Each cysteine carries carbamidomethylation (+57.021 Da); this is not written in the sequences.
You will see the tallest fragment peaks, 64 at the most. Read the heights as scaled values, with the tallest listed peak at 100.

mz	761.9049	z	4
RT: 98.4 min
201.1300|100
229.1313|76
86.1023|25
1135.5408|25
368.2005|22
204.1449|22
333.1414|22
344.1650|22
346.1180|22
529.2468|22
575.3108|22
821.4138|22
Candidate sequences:
1) SLSLDLGKNSDLQSVKNSVNGTLVGNGLSK, toss-up
Fragment annotation: 201.1300 b2, 575.3108 y6

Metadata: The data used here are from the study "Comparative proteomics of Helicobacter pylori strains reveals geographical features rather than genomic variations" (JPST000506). Experimental condition: organism: Helicobacter pylori. Peptides were generated by digestion with trypsin.